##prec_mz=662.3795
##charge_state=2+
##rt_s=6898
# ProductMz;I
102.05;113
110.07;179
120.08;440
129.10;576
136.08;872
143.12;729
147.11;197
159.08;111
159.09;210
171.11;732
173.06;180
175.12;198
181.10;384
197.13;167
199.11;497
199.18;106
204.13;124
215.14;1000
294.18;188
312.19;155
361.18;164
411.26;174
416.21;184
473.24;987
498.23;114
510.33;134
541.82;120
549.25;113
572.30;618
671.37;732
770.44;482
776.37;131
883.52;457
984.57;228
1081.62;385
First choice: EIPTLVVVGPDGK
Match confidence: very strong, 99%
Calculated monoisotopic mass: 1322.7446 Da
Backbone bonds with an ion: 10 of 12
Measured neutral mass: 1322.744 Da
Explained peaks:
y1 +K	147.11
y2 +G	204.13
y4 +PD	416.21
y5 +G	473.24
y6 +V	572.30
y7 +V	671.37
y8 +V	770.44
y9 +L	883.52
y10 +T	984.57
y11 +P	1081.62
y1-H2O	129.10
a1	102.05
a2	215.14
a3	312.19
internal PT-CO	171.11
internal DG	173.06
internal PT-H2O	181.10
internal PT	199.11
internal PTLV	411.26
internal PTLVV	510.33

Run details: Enzyme: trypsin. What were the spectra measured on? Q Exactive.